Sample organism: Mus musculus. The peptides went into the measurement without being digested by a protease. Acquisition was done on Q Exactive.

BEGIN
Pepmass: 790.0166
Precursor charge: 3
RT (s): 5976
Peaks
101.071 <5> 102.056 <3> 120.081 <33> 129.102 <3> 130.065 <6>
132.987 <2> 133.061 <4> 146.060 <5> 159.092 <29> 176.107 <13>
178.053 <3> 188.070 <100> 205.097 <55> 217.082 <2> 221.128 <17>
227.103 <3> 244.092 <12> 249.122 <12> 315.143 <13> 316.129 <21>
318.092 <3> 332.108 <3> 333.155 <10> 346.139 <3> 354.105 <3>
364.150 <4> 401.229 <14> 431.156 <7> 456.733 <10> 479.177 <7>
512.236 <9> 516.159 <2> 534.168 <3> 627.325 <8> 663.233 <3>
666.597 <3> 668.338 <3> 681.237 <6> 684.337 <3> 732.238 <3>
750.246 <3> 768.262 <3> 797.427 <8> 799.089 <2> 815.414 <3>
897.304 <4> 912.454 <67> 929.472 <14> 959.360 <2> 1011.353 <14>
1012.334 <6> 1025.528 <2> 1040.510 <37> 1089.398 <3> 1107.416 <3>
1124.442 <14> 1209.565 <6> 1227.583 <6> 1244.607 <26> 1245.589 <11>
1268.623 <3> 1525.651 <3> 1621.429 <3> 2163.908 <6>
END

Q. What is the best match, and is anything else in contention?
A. FTDDSDSENLPFRPEGLDQW
Match probability: 99%

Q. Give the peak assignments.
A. 205.097 y1, 333.155 y2, 1244.607 y10, 249.122 b2, 364.150 b3, 479.177 b4, 681.237 b6, 768.262 b7, 897.304 b8, 1011.353 b9, 1124.442 b10, 315.143 y2-H2O, 316.129 y2-NH3, 431.156 y3-NH3, 1227.583 y10-NH3, 346.139 b3-H2O, 663.233 b6-H2O, 750.246 b7-H2O, 1107.416 b10-NH3, 221.128 a2, 217.082 int. TD, 227.103 int. PE, 244.092 int. EN, 318.092 int. DDS, 332.108 int. TDD, 401.229 int. PFR, 512.236 int. PEGLD, 627.325 int. PFRPE, 101.071 imm Q, 102.056 imm E, 120.081 imm F, 159.092 imm W

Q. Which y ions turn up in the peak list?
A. y1, y2 and y10.

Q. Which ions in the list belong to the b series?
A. b2, b3, b4, b6, b7, b8, b9 and b10.